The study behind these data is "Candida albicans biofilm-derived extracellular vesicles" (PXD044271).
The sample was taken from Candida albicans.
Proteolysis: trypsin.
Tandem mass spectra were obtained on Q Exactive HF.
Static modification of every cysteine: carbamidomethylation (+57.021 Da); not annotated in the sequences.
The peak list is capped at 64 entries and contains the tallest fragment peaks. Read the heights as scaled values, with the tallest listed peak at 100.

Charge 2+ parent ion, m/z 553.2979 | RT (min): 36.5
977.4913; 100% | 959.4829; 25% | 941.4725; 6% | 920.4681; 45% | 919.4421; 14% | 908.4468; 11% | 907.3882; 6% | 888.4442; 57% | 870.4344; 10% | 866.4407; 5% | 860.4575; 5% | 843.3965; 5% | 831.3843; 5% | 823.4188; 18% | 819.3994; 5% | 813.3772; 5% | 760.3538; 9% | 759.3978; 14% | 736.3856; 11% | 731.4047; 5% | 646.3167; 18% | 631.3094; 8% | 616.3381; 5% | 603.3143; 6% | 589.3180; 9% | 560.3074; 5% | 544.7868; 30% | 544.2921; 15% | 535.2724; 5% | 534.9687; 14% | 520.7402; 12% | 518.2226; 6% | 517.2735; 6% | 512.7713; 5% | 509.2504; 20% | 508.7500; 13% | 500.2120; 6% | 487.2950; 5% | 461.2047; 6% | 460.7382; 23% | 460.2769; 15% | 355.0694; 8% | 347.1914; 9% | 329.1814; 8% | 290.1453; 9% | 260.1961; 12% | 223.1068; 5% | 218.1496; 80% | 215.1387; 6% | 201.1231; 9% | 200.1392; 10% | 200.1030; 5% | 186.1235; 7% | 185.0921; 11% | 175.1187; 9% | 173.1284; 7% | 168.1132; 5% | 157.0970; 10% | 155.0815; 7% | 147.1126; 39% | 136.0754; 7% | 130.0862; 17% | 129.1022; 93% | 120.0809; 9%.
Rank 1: KGPSFEIEAK [99%]
Modified residues: none
Monoisotopic mass: 1104.5815 Da
Organism: Candida albicans
Neutral mass: 1104.581 Da
Fragment annotation: 977.4913 is y9, 129.1022 is y1-18, 218.1496 is y2, 888.4442 is b8, 920.4681 is y8, 147.1126 is y1, 544.7868 is precursor-17^2, 959.4829 is b9, 460.7382 is y8^2, 646.3167 is b6, 823.4188 is y7, 130.0862 is y1-17, 460.2769 is y4, 544.2921 is precursor-18^2, 759.3978 is b7, 736.3856 is y6, 185.0921 is int PS, 157.0970 is int PS-28, 870.4344 is b8-18, 200.1392 is y2-18, 347.1914 is y3, 589.3180 is y5, 201.1231 is y2-17, 120.0809 is imm. F, 329.1814 is y3-18, 186.1235 is b2, 155.0815 is int GP, 517.2735 is b5, 941.4725 is b9-18, 461.2047 is int PSFE, 168.1132 is b2-18, 731.4047 is a7